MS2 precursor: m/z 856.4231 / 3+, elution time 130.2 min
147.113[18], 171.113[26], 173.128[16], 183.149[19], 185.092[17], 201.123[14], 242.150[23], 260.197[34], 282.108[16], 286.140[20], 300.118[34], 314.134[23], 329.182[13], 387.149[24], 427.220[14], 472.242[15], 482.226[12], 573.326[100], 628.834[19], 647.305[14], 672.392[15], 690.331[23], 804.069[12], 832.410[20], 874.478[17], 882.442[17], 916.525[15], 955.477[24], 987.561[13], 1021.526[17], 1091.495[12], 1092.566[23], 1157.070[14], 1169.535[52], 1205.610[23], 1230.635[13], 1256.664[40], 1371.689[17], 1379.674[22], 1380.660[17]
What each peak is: 573.326 = y5; 260.197 = y2; 300.118 = int PSD; 387.149 = int PSDS; 955.477 = y17²⁺; 314.134 = int PTD; 1092.566 = y10; 832.410 = y15²⁺; 147.113 = y1; 874.478 = y8; 282.108 = int PSD-H2O; 672.392 = y6; 647.305 = int PSDSLF; 427.220 = int PTDL
Proposed peptide: SAPSDSLFVVDGYHAFMAVPTDLK
Confidence in the match: very likely
Monoisotopic mass: 2566.2414 Da
Precursor mass error: +2.4 ppm
Bond coverage: 8 of 23
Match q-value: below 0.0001
From protein: Aminotransferase class V domain-containing protein (Bd3055, Q6MIU3)
Species: Bdellovibrio bacteriovorus
Order not fixed by the main ion series: S1-L7, F8-V9, V10-H14, A15-F16, M17-A18, P20-D22
Looks chimeric with: AVAVDPGDAGPVIDFLR, 2+, precursor 856.46. Ions: 171.113 = b2; 242.150 = b3; 916.525 = y8; 987.561 = y9; 1256.664 = y12; 1371.689 = y13

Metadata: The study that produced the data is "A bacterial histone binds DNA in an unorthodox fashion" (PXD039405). The proteins underwent trypsin digestion. Fragmentation by HCD.